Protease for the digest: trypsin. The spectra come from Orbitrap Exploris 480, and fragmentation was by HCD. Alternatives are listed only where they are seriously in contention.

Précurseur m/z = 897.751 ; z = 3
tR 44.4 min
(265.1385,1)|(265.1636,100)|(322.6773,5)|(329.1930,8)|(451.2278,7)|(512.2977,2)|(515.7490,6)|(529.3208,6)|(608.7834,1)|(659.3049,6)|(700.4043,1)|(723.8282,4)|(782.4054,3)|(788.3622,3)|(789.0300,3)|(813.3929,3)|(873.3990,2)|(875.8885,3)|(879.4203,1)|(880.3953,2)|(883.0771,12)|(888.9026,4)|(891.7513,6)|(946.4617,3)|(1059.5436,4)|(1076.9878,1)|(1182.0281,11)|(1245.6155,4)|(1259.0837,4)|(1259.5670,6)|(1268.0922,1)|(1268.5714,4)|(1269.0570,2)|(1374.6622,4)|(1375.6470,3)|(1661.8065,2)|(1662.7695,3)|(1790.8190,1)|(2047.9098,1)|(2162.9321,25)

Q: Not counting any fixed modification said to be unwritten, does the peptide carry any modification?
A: No modification to report.

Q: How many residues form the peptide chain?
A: The peptide is 24 residues long.

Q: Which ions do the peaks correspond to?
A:
y4++ 265.16
y5++ 322.68
b3 329.19
y8++ 451.23
y4-NH3 512.30
y9++ 515.75
y4 529.32
y11++ 608.78
y12++ 659.30
y13++ 723.83
y14++ 788.36
y7-NH3 813.39
y16++ 873.40
precursor-H2O+++ 891.75
b8 946.46
b9 1059.54
y21++ 1182.03
b11 1245.62
b23++ 1259.08
b12 1374.66
b16 1790.82
b19 2047.91
b20 2162.93

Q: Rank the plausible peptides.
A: TARPNYGWIGEETGEEAGEDPTRR - confident

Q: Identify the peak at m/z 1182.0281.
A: What appears at m/z 1182.0281 is y21++, namely the last 21 residues (PNYGWIGEETGEEAGEDPTRR), charge 2+.

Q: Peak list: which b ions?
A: b3, b8, b9, b11, b12, b16, b19, b20 and b23.

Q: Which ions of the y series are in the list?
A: y4, y5, y8, y9, y11, y12, y13, y14, y16 and y21.